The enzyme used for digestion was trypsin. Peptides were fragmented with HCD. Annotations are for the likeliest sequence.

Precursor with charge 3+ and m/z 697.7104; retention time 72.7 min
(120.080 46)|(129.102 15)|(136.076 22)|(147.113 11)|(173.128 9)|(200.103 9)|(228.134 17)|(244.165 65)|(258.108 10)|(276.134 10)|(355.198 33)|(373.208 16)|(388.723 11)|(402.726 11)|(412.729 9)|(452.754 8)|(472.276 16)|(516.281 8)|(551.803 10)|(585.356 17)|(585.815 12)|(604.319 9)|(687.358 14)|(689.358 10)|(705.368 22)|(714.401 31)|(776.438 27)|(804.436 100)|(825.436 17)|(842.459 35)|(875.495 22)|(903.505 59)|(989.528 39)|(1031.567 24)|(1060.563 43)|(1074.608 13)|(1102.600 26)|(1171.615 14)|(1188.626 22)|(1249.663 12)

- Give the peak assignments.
  147.113 (y1); 244.165 (y2); 373.208 (y3); 472.276 (y4); 585.356 (y5); 714.401 (y6); 842.459 (y7); 989.528 (y8); 1060.563 (y9); 1188.626 (y10); 604.319 (b5); 705.368 (b6); 804.436 (b7); 402.726 (b7++); 903.505 (b8); 1031.567 (b9); 516.281 (b9++); 1102.600 (b10); 551.803 (b10++); 1249.663 (b11); 689.358 (b12++); 129.102 (y1-H2O); 355.198 (y3-H2O); 825.436 (y7-NH3); 412.729 (y7-H2O++); 585.815 (y10-H2O++); 687.358 (b6-H2O); 776.438 (a7); 1074.608 (a10); 200.103 (int QA); 228.134 (int VQ); 258.108 (int QE); 276.134 (int FQ); 120.080 (imm F); 136.076 (imm Y)

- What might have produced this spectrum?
  1) YNRGLTVVQAFQELVEPK - 99%

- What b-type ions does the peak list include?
  b5, b6, b7, b8, b9, b10, b11 and b12.

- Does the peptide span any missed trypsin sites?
  The enzyme failed to cut after R3, giving a count of 1.